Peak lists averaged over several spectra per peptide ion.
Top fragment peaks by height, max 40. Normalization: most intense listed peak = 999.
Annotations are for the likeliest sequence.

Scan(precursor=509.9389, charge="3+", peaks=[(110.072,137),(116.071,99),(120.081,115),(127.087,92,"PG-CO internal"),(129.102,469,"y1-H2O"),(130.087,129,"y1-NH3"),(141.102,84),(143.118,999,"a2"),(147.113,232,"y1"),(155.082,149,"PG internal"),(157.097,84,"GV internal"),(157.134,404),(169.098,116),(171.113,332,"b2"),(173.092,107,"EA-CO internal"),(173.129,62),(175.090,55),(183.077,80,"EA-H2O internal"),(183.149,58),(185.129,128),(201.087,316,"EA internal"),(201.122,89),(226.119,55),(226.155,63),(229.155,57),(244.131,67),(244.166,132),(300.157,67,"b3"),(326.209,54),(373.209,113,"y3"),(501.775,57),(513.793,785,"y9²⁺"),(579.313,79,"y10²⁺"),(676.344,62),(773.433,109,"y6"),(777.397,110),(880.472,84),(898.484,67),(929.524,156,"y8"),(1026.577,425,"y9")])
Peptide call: AVEAMPGVMRIPEK
How sure: 0.98
Other candidates: none
Mods: none | Share of listed intensity explained: 69% | Cleavages seen: 8 of 13 | Taxon: Escherichia coli | Stretches of unproven order: A1-V2, G7-V8, M9-I11, P12-E13

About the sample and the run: The origin of the sample is Escherichia coli. Frag. method: HCD.